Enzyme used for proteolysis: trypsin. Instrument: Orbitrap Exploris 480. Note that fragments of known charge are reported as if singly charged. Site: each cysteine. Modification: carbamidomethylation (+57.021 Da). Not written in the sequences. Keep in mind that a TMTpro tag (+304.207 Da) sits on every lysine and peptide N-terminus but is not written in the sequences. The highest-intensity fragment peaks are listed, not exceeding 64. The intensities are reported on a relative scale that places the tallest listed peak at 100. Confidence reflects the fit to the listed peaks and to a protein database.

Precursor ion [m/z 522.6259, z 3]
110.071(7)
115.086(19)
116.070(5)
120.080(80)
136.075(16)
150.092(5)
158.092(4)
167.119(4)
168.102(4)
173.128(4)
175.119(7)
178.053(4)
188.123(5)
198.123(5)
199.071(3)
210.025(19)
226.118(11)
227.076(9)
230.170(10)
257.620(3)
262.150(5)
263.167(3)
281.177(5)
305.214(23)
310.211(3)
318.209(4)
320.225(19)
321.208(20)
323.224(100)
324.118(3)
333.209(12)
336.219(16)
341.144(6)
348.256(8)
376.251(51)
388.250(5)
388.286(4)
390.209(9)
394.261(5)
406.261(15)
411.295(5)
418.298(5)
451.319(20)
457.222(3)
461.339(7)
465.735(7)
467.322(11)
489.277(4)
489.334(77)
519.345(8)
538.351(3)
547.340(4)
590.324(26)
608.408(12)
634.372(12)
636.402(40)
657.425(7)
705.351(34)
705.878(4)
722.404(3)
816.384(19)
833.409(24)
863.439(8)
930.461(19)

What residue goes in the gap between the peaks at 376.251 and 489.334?
Subtraction gives 113.083, which matches the residue mass of leucine or isoleucine (L/I) (113.084).

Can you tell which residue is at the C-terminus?
Residue: arginine (R).

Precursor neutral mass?
It is 1564.856 Da, since (m/z − 1.00728) × 3 gives that value.

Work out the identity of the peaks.
120.080: imm(F), 158.092: y1-NH3, 175.119: y1, 198.123: internal PQ-CO, 226.118: internal PQ, 262.150: y2, 305.214: whole tag, 341.144: internal PQD, 348.256: a1, 376.251: b1, 390.209: y3, 457.222: y8-NH3^2, 461.339: a2, 465.735: y8^2, 489.277: y4, 489.334: b2, 590.324: y5, 608.408: a3, 636.402: b3, 705.351: y6, 816.384: y7-NH3, 833.409: y7, 930.461: y8

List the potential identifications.
ALFPQDTVQSR
Confidence: very high, 99%

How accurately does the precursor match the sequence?
m/z calculated: 522.6251. Resulting error: +1.6 ppm.

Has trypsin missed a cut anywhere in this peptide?
None were missed.

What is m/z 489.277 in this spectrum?
m/z 489.277 is due to y4, that is, the last 4 residues (VQSR), charge 1+.